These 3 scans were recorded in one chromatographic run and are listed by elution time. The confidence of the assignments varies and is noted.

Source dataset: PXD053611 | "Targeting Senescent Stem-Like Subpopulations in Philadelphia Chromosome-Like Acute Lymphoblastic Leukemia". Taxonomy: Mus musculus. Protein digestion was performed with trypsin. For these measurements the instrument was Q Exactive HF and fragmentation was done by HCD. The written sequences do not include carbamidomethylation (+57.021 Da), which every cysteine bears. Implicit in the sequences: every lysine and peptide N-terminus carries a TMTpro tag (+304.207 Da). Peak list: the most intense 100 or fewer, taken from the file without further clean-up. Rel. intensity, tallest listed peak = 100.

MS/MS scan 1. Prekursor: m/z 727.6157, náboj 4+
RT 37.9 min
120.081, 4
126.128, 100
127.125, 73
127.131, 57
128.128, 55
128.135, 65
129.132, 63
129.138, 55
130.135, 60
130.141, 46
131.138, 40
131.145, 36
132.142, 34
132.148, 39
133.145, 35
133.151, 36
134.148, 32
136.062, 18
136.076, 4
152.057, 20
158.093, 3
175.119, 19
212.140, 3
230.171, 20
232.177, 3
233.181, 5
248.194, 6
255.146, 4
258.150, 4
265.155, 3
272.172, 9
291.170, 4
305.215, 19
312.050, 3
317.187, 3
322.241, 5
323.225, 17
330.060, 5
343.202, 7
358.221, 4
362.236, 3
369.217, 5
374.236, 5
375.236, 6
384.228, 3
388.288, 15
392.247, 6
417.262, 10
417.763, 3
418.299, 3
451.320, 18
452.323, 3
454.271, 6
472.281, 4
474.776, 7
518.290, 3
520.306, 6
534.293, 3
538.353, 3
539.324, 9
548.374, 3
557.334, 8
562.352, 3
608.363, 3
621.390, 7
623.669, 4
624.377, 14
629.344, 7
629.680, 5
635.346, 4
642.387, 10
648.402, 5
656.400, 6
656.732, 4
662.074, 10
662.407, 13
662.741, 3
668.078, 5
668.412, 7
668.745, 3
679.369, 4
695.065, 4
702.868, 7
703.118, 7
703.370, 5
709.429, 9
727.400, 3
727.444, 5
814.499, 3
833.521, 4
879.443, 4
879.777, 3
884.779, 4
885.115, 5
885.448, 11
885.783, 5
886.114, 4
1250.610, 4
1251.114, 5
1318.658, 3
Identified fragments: 175.119 is y1 +R, 272.172 is y2 +P, 833.521 is y4 +EK, 417.262 is y4^2, 474.776 is y5^2 +D, 392.247 is b1 +S, 158.093 is y1-NH3, 255.146 is y2-NH3, 1318.658 is y9-H3PO4, 702.868 is precursor-H3PO4^4, 120.081 is Imm-F, 305.215 is whole tag, 126.128 is tag reporter, 127.125 is tag reporter, 127.131 is tag reporter, 128.128 is tag reporter, 128.135 is tag reporter, 129.132 is tag reporter, 129.138 is tag reporter, 130.135 is tag reporter, 130.141 is tag reporter, 131.138 is tag reporter, 131.145 is tag reporter, 132.142 is tag reporter, 132.148 is tag reporter, 133.145 is tag reporter, 133.151 is tag reporter, 134.148 is tag reporter, 417.763 is y4^2 iso1, 703.118 is precursor-H3PO4^4 iso1, 703.370 is precursor-H3PO4^4 iso2
Best hit: SSSFSEEKGES[+79.9663]DDEKPR selected as M+1, 50%; or SSSFS[+79.9663]EEKGESDDEKPR selected as M+1, 15%; or anything else, 35%
Positional isomers that this scan does not fully resolve.

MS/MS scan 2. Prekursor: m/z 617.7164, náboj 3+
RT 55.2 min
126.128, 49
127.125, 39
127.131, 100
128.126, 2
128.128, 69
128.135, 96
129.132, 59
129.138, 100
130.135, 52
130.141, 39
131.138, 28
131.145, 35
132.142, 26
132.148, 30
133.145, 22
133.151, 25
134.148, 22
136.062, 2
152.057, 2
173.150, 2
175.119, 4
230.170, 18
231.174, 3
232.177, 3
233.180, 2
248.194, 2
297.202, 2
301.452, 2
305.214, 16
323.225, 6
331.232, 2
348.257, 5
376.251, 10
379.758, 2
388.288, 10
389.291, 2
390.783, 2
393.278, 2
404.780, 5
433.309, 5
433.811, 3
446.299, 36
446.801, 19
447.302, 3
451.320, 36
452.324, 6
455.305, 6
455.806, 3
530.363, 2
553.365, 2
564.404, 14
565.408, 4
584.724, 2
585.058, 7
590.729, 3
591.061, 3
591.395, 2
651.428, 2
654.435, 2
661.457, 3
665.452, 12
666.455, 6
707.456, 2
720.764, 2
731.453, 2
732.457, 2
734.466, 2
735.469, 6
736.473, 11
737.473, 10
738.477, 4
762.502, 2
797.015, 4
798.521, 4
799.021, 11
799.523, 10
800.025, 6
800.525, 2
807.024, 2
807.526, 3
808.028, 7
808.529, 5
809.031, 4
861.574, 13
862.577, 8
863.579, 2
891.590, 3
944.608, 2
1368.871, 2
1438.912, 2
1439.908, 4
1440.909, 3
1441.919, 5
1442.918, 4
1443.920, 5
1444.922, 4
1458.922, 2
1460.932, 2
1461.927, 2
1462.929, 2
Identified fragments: 451.320 is y1 +K, 564.404 is y2 +L, 665.452 is y3 +T, 861.574 is y5 +PV, 376.251 is b1 +A, 404.780 is b2^2 +K, 433.309 is y1-H2O, 944.608 is y6-H3PO4, 891.590 is b3-H3PO4, 446.299 is b3-H3PO4^2, 651.428 is b7-H3PO4^2, 348.257 is a1, 584.724 is precursor-H3PO4^3, 305.214 is whole tag, 126.128 is tag reporter, 127.125 is tag reporter, 127.131 is tag reporter, 128.126 is tag reporter, 128.128 is tag reporter, 128.135 is tag reporter, 129.132 is tag reporter, 129.138 is tag reporter, 130.135 is tag reporter, 130.141 is tag reporter, 131.138 is tag reporter, 131.145 is tag reporter, 132.142 is tag reporter, 132.148 is tag reporter, 133.145 is tag reporter, 133.151 is tag reporter, 134.148 is tag reporter, 446.801 is b3-H3PO4^2 iso1, 447.302 is b3-H3PO4^2 iso2, 452.324 is y1 iso1, 565.408 is y2 iso1, 585.058 is precursor-H3PO4^3 iso1, 666.455 is y3 iso1, 862.577 is y5 iso1, 863.579 is y5 iso2
Best hit: AKT[+79.9663]PVTLK selected as M+1, 85%; or anything else, 15%
Protein match: Lamina-associated polypeptide 2, isoforms beta/delta/epsilon/gamma (Tmpo, Q61029)
Species: Mus musculus
Residues the ladder does not order: P4-V5

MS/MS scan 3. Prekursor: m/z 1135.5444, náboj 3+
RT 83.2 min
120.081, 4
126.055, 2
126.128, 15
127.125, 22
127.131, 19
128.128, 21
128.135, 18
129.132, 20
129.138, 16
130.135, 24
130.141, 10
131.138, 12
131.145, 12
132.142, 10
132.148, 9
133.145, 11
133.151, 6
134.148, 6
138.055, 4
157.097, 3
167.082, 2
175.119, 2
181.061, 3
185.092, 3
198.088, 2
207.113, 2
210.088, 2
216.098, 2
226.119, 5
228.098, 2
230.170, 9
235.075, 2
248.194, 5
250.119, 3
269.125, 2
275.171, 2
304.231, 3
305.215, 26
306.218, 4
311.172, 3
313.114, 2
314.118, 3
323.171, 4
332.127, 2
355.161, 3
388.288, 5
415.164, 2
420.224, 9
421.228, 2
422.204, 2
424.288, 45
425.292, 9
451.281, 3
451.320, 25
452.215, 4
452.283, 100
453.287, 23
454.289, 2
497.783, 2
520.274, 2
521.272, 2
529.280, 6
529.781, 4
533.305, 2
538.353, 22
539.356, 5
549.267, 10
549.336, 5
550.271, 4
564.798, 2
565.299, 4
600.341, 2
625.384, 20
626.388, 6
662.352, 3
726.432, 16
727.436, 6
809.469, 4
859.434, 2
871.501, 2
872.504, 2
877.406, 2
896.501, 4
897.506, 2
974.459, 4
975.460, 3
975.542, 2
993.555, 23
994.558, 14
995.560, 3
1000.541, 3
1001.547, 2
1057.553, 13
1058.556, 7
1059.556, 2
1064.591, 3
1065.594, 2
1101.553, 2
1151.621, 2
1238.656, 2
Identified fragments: 451.320 is y1 +K, 538.353 is y2 +S, 625.384 is y3 +S, 726.432 is y4 +T, 1057.553 is y7 +PSM[+15.9949], 529.280 is y7^2, 564.798 is y8^2 +A, 452.283 is b1 +F, 549.336 is b2 +P, 871.501 is b5 +PPQ, 1000.541 is b6 +E, 809.469 is y5-CH4SO, 896.501 is y6-CH4SO, 993.555 is y7-CH4SO, 520.274 is y7-H2O^2, 1064.591 is y8-CH4SO, 1151.621 is y9-CH4SO, 1238.656 is y10-CH4SO, 424.288 is a1, 157.097 is internal-PS-CO, 167.082 is internal-PS-H2O, 185.092 is internal-PS, 198.088 is internal-SQ-H2O, 216.098 is internal-SQ, 226.119 is internal-PQ, 235.075 is internal-SM[+15.9949], 314.118 is internal-PSM[+15.9949]-H2O, 323.171 is internal-PPQ, 332.127 is internal-PSM[+15.9949], 355.161 is internal-PQE, 420.224 is internal-PPPQ, 452.215 is internal-PPQE, 549.267 is internal-PPPQE, 565.299 is internal-PPQEL, 662.352 is internal-PPPQEL, 120.081 is Imm-F, 305.215 is whole tag, 126.128 is tag reporter, 127.125 is tag reporter, 127.131 is tag reporter, 128.128 is tag reporter, 128.135 is tag reporter, 129.132 is tag reporter, 129.138 is tag reporter, 130.135 is tag reporter, 130.141 is tag reporter, 131.138 is tag reporter, 131.145 is tag reporter, 132.142 is tag reporter, 132.148 is tag reporter, 133.145 is tag reporter, 133.151 is tag reporter, 134.148 is tag reporter, 306.218 is whole tag iso1, 421.228 is internal-PPPQ iso1, 425.292 is a1 iso1, 453.287 is b1 iso1, 454.289 is b1 iso2, 529.781 is y7^2 iso1, 539.356 is y2 iso1, 550.271 is internal-PPPQE iso1, 626.388 is y3 iso1, 727.436 is y4 iso1, 872.504 is b5 iso1, 897.506 is y6-CH4SO iso1, 994.558 is y7-CH4SO iso1, 995.560 is y7-CH4SO iso2, 1001.547 is b6 iso1, 1058.556 is y7 iso1, 1059.556 is y7 iso2, 1065.594 is y8-CH4SO iso1
Best hit: FPPPQELS[+79.9663]QDSFGSQASSAPSM[+15.9949]TSSK selected as M+2, 45%; or FPPPQELSQDSFGSQAS[+79.9663]SAPSM[+15.9949]TSSK selected as M+2, 20%; or FPPPQELSQDS[+79.9663]FGSQASSAPSM[+15.9949]TSSK selected as M+2, 20%; or FPPPQELSQDSFGS[+79.9663]QASSAPSM[+15.9949]TSSK selected as M+2, 15%
Positional isomers that this scan does not fully resolve.
Protein match: AT-rich interactive domain-containing protein 1A (Arid1a, A2BH40)
Species: Mus musculus